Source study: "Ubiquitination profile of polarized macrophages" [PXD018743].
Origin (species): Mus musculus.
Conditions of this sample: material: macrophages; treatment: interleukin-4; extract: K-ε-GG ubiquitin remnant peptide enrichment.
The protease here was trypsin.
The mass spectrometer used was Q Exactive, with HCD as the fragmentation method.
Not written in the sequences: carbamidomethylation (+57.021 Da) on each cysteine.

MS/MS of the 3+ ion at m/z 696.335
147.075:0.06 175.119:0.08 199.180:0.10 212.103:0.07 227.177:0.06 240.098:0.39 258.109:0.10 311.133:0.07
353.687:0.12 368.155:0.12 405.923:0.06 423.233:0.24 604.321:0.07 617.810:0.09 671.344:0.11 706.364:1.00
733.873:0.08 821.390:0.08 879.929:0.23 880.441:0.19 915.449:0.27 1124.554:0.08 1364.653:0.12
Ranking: {"EQAGVTHSVDK(+114.04)DPWTFR": "high"}
Formula: C91H135N27O30; Bond coverage: 7 of 16; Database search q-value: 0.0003; Taxon: Mus musculus; Order not fixed by the main ion series: E1-Q2, G4-H7, S8-K11, P13-W14, T15-F16
Ions assigned: 175.119 (y(1)), 423.233 (y(3)), 706.364 (y(5)), 353.687 (y(5)++), 821.390 (y(6)), 1364.653 (y(10)), 879.929 (y(14)++), 915.449 (y(15)++), 258.109 (b(2)), 240.098 (b(2)-H2O), 311.133 (b(3)-H2O), 368.155 (b(4)-H2O)